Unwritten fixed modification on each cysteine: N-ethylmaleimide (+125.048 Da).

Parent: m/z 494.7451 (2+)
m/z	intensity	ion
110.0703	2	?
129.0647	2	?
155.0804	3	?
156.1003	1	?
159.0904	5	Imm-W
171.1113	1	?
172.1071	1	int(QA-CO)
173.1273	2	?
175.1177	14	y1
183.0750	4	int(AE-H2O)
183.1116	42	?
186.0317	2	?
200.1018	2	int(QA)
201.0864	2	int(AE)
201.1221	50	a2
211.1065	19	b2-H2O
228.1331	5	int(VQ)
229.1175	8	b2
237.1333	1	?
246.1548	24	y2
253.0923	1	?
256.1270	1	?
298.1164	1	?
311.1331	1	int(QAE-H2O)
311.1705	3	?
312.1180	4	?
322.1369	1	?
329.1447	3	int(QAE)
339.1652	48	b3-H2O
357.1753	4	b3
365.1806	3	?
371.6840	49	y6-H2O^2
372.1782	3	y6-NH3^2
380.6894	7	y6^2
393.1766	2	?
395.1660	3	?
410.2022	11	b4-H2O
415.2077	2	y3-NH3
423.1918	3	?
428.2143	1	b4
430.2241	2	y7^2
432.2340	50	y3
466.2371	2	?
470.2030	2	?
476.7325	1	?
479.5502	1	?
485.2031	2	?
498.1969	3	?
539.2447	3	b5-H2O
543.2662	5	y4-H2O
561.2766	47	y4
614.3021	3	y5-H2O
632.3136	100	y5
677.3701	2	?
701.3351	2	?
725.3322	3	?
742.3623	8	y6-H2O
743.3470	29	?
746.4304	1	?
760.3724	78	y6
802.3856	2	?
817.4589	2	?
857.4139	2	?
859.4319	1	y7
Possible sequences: {"EVQAEWAR": 0.99}
Chemical formula: C43H65N13O14
Mass error: -1.8 ppm
Explained intensity: 81%
Backbone bonds with an ion: 7 of 7
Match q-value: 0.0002
Residues the ladder does not order: none

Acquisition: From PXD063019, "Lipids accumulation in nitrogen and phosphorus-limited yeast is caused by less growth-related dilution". Species in the dataset: Yarrowia lipolytica and Rhodotorula toruloides. Sample details: strain: IFO0880; material: cells; method: label-free data-dependent acquisition, Orbitrap Fusion Lumos. Protease used: trypsin. Fragmentation: HCD.